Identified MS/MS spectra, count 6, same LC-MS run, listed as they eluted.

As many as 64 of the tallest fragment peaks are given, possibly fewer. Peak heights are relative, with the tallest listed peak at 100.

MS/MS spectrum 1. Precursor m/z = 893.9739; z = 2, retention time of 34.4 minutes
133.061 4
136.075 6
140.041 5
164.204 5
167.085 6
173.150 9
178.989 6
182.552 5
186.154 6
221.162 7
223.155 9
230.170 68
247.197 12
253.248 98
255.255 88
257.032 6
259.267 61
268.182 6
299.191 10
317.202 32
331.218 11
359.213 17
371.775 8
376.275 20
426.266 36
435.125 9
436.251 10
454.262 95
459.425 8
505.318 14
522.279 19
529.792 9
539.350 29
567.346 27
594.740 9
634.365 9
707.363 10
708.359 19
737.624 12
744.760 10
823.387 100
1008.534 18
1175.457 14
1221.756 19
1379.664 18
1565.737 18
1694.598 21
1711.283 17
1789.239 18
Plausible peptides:
1. (+229.16)-SHIPDGPGYEEK(+229.16) (very high)
Fragment annotation:
  136.075 immonium Y
  230.170 whole tag
  317.202 b1
  376.275 y1
  426.266 a2
  436.251 b2-H2O
  454.262 b2
  505.318 y2
  539.350 a3
  567.346 b3
  634.365 y3

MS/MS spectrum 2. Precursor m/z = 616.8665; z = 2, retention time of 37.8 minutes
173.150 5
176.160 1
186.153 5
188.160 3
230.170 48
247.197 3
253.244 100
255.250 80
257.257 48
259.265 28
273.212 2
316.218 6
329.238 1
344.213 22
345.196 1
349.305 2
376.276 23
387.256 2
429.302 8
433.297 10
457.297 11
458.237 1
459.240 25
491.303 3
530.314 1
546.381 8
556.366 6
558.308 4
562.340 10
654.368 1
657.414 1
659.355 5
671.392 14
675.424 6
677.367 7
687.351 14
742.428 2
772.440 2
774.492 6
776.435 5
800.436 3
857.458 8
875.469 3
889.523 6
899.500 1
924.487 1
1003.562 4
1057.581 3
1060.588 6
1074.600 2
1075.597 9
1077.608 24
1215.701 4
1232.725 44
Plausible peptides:
1. (+229.16)-NDVELGK(+229.16) (high)
Fragment annotation:
  230.170 whole tag
  316.218 a1
  344.213 b1
  376.276 y1
  433.297 y2
  459.240 b2
  530.314 a3
  546.381 y3
  558.308 b3
  657.414 y4-H2O
  659.355 a4
  675.424 y4
  687.351 b4
  772.440 a5
  774.492 y5
  800.436 b5
  857.458 b6
  889.523 y6
  1232.725 precursor

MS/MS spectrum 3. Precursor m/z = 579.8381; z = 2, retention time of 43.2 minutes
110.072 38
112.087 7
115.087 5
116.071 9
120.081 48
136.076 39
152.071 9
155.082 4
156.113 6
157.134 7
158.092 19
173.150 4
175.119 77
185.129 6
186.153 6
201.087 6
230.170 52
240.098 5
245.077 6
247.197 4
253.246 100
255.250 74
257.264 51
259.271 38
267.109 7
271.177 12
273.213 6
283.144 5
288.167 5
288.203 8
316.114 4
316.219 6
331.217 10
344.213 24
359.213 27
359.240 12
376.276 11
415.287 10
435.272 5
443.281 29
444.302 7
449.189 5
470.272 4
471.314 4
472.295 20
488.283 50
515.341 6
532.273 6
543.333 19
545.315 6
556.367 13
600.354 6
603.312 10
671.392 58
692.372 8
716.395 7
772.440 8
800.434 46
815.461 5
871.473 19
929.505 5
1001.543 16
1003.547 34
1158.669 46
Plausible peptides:
1. (+229.16)-NVIDEAIR (very high)
Fragment annotation:
  112.087 immonium R-NH3
  158.092 y1-NH3
  175.119 y1
  230.170 whole tag
  271.177 y2-NH3
  288.203 y2
  316.114 int. DEA
  316.219 a1
  344.213 b1
  359.240 y3
  415.287 a2
  443.281 b2
  470.272 y4-H2O
  488.283 y4
  556.367 b3
  603.312 y5
  671.392 b4
  716.395 y6
  772.440 a5
  800.434 b5
  815.461 y7
  871.473 b6
  1158.669 precursor

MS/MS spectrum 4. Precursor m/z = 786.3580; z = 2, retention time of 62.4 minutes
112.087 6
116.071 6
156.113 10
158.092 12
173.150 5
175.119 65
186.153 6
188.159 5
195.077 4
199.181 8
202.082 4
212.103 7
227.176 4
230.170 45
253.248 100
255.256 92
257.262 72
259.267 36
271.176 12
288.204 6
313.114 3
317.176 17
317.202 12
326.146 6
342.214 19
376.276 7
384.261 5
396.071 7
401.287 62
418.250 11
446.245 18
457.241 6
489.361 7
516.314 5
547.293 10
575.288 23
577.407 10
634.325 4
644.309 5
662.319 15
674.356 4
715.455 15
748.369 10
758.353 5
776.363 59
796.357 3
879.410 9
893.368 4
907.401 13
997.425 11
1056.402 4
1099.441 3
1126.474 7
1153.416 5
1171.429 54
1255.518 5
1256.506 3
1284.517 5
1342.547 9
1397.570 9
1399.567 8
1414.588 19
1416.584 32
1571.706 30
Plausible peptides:
1. [+229.1629]-SEESNMC[+45.9877]DLLR (high)
Fragment annotation:
  112.087 immonium R-NH3
  158.092 y1-NH3
  175.119 y1
  199.181 int. LL-CO
  202.082 int. SN
  227.176 int. LL
  230.170 whole tag
  271.176 y2-NH3
  288.204 y2
  317.202 b1
  384.261 y3-NH3
  396.071 int. MC[+45.9877]D
  401.287 y3
  418.250 a2
  446.245 b2
  516.314 y4
  547.293 a3
  575.288 b3
  634.325 a4
  644.309 b4-H2O
  662.319 b4
  748.369 a5
  758.353 b5-H2O
  776.363 b5
  796.357 y6
  879.410 a6
  893.368 y7-NH3
  907.401 b6
  997.425 y8
  1056.402 b7
  1126.474 y9
  1153.416 b8-H2O
  1171.429 b8
  1255.518 y10
  1284.517 b9
  1571.706 precursor

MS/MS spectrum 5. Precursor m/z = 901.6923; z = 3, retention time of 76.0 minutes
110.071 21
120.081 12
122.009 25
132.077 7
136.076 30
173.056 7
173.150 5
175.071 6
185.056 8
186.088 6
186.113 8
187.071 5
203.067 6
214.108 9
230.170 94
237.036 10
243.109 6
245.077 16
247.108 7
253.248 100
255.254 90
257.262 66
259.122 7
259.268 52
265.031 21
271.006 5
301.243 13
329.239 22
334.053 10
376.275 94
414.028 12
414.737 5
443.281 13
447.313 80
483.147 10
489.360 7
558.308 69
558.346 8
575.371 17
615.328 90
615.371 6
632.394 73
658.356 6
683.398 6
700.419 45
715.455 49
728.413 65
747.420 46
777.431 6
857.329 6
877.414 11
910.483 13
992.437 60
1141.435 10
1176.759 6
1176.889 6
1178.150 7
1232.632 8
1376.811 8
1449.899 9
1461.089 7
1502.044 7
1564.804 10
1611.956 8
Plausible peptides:
1. [+229.1629]-VNDGIC[+45.9877]DC[+45.9877]C[+45.9877]DGSDEYDGQAK[+229.1629] (high)
Fragment annotation:
  136.076 immonium Y
  173.056 int. DG
  175.071 int. SD-CO
  185.056 int. SD-H2O
  186.088 int. GQ
  203.067 int. SD
  230.170 whole tag
  237.036 int. C[+45.9877]D-CO
  245.077 int. DE
  265.031 int. C[+45.9877]D
  301.243 a1
  329.239 b1
  376.275 y1
  414.028 int. C[+45.9877]DC[+45.9877]
  443.281 b2
  447.313 y2
  558.308 b3
  558.346 y3-NH3
  575.371 y3
  615.328 b4
  615.371 y4-NH3
  632.394 y4
  700.419 a5
  728.413 b5
  747.420 y5
  877.414 b6
  910.483 y6
  992.437 b7
  1141.435 b8

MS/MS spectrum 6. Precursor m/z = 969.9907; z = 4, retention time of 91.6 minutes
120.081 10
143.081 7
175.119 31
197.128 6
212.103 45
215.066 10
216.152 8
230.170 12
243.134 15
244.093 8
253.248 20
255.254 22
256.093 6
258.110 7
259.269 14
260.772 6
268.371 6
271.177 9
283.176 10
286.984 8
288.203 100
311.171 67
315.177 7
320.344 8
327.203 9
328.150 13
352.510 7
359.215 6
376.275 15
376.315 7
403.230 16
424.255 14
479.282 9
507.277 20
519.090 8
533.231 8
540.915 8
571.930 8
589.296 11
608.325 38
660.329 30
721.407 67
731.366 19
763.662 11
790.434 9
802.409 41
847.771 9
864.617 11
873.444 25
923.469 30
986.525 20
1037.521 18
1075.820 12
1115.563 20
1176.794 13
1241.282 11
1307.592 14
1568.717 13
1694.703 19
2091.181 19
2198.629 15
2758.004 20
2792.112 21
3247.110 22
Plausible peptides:
1. (+229.16)-GGYTISDNSSNNEPNVILIGTGSELEIAAAAADDLR (high)
Fragment annotation:
  143.081 int. AA
  175.119 y1
  212.103 int. PN
  230.170 whole tag
  243.134 int. EL
  244.093 int. NE
  258.110 int. AAD
  271.177 y2-NH3
  288.203 y2
  311.171 int. PNV
  327.203 int. NVI
  403.230 y3
  424.255 int. PNVI
  479.282 a3
  507.277 b3
  589.296 y5
  608.325 b4
  660.329 y6
  721.407 b5
  731.366 y7
  790.434 b6-H2O
  802.409 y8
  873.444 y9
  923.469 b7
  986.525 y10
  1037.521 b8
  1115.563 y11
  1307.592 b11-H2O
  1568.717 b13

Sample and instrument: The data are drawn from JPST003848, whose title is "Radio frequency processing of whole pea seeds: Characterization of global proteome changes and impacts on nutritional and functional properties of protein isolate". Organism(s): Lathyrus oleraceus subsp. oleraceus. Protease: trypsin. Data were collected on Q Exactive.